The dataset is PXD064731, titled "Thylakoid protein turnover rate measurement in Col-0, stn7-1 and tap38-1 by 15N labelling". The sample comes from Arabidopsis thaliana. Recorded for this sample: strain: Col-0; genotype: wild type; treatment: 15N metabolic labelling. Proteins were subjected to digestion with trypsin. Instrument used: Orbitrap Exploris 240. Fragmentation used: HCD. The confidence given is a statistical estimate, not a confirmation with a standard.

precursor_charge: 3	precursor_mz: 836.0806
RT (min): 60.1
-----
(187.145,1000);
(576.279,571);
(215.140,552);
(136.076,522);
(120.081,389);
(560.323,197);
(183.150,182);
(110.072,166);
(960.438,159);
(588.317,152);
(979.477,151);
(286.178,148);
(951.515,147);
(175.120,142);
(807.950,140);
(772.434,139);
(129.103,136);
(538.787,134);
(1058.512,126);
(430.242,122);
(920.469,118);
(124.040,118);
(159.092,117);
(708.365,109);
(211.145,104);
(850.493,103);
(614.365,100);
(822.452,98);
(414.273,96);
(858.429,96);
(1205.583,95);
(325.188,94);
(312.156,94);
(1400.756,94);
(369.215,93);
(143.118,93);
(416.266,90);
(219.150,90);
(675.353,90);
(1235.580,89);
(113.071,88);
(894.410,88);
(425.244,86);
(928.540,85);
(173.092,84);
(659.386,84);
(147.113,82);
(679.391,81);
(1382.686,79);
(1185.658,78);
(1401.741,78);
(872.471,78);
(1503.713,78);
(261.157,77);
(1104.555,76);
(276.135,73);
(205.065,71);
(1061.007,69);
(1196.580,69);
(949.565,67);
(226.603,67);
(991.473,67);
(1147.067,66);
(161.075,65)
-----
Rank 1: TLATYGINAVC(+57.02)THLGC(+57.02)VVPW(+31.99)NK, tentative
Explained peaks:
ion	m/z
y1	147.113
y2	261.157
y4	576.279
y5	675.353
y8	991.473
y9	1104.555
b2	215.140
b3	286.178
y1-18	129.103
b4-18	369.215
a2	187.145
Imm-H	110.072
Imm-Y	136.076
Imm-W	159.092